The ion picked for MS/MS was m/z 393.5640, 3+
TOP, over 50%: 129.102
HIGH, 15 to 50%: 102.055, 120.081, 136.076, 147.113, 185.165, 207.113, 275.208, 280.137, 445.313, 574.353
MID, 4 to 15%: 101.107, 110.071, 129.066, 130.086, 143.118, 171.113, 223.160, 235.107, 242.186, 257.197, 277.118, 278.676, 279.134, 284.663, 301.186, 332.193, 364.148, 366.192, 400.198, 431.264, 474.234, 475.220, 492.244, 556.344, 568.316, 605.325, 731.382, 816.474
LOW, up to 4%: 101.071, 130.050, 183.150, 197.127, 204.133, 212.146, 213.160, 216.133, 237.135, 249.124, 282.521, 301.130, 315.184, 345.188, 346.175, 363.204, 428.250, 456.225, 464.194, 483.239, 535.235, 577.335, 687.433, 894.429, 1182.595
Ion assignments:
- 147.113: y1
- 275.208: y2
- 445.313: y4
- 223.160: y4^2
- 574.353: y5
- 687.433: y6
- 816.474: y7
- 216.133: b2
- 363.204: b3
- 492.244: b4
- 605.325: b5
- 129.102: y1-H2O
- 130.086: y1-NH3
- 257.197: y2-H2O
- 556.344: y5-H2O
- 278.676: y5-H2O^2
- 345.188: b3-H2O
- 346.175: b3-NH3
- 474.234: b4-H2O
- 475.220: b4-NH3
- 101.107: a1
- 577.335: a5
- 364.148: internal SFE
- 428.250: internal EGLK
- 102.055: imm. E
- 120.081: imm. F
Best hit: KSFEIEGLKK
Match probability: 0.99
Precursor mass error: -0.4 ppm | Bond coverage: 7 of 9 | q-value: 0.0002

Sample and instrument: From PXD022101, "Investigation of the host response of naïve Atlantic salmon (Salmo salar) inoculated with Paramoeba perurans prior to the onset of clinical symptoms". Species of origin: Salmo salar. Recorded for this sample: material: blood serum. The proteins were cleaved with trypsin. Fragment spectra were generated by HCD and measured on Q Exactive.